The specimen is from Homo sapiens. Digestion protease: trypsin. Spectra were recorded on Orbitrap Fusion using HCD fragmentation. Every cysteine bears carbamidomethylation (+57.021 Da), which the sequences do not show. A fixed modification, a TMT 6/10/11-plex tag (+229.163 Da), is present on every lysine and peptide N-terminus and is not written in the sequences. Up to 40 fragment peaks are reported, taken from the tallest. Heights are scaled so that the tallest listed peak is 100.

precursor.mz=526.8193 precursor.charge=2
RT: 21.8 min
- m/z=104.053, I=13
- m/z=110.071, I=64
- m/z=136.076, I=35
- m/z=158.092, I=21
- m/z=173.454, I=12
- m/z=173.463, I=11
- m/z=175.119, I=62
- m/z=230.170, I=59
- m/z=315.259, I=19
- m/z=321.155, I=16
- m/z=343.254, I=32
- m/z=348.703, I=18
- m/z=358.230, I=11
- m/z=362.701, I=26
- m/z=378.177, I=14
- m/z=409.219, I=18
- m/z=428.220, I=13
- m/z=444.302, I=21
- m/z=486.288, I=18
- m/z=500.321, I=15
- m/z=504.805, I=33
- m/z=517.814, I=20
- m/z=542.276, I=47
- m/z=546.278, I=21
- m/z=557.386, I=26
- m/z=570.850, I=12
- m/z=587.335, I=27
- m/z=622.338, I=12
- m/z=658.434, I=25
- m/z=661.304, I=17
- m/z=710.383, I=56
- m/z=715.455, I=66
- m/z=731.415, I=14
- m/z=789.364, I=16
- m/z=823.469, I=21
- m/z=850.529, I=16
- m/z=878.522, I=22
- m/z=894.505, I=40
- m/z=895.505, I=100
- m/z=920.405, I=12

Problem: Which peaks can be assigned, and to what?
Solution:
175.119 y1 +R
710.383 y6
343.254 b1 +I
444.302 b2 +T
557.386 b3 +I
658.434 b4 +T
715.455 b5 +G
878.522 b6 +Y
158.092 y1-NH3
321.155 y2-NH3
378.177 y3-NH3
315.259 a1
850.529 a6
517.814 precursor-H2O²⁺
136.076 immonium Y
230.170 tag ion

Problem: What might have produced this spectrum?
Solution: ITITGYR
Match confidence: 99%
Runners-up: none found
Likely interfering peptide: QQTHMLDVMQDHFSR, 4+, precursor 526.26. Ions: y3 409.219, b2 486.288, y4 546.278, b3 587.335, y5 661.304, y6 789.364, y7 920.405